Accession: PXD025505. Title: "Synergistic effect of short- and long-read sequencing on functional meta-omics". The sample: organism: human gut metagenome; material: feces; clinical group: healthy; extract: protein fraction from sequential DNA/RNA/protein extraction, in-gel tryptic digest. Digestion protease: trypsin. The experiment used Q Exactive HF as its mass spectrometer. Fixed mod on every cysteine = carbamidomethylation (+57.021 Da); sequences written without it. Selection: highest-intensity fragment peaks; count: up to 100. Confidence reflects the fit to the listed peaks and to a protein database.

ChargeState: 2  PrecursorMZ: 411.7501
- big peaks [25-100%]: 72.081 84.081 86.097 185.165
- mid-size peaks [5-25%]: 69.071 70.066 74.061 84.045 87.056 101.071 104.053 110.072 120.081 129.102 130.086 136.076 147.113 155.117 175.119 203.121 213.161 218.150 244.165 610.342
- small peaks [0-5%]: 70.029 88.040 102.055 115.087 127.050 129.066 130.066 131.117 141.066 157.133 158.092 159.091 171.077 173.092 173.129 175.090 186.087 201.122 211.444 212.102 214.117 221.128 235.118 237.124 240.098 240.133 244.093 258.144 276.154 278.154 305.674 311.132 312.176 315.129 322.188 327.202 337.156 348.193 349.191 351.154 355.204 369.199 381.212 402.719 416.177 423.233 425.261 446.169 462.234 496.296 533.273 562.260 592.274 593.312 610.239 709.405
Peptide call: IVNALHR - 50%; or LVNALHR - 50%
Precursor neutral mass: 821.486 Da
Matched peaks for the leading candidate:
imm(L/I)	86.097
imm(V)	72.081
a2	185.165
y5	610.342
y1	175.119
imm(H)	110.072
b2	213.161
imm(N)	87.056
b4-NH3	381.212
y6	709.405
y4	496.296
y3	425.261
y2	312.176
y5++	305.674
y1-NH3	158.092
y5-NH3	593.312
int(ALH)	322.188
int(NA)	186.087
int(VN)	214.117
b3	327.202
y6++	355.204